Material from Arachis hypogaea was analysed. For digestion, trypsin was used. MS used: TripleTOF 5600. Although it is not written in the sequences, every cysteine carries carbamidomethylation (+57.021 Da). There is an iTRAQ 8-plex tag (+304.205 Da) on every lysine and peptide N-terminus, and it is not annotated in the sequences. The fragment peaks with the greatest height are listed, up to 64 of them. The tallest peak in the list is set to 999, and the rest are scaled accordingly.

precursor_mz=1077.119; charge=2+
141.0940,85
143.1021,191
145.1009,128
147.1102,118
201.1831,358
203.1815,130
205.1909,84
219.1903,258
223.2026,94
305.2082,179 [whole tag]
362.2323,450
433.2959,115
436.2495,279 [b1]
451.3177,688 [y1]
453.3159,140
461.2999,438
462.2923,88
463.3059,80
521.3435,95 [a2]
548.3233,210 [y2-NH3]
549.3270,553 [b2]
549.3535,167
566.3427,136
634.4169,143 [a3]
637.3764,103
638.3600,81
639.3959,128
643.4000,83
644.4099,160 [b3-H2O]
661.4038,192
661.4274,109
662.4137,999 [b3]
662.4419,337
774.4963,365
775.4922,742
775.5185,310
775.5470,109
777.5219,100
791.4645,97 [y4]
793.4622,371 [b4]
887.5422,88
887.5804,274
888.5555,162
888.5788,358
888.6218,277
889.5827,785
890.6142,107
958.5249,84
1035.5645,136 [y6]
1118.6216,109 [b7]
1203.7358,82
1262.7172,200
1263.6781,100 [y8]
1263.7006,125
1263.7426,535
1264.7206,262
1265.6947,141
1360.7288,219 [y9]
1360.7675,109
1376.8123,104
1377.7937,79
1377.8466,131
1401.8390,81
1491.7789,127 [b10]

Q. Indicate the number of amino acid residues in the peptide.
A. 13 residues long.

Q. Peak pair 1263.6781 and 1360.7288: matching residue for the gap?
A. The observed gap, 97.0507, agrees with the residue mass of proline (P), 97.0528.

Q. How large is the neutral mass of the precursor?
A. Mass (neutral) 2152.223 Da, computed as (m/z − 1.00728) × 2.

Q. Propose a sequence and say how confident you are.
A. MLLMPVEPFEPNK
Certainty: 99%
Other contenders: none in contention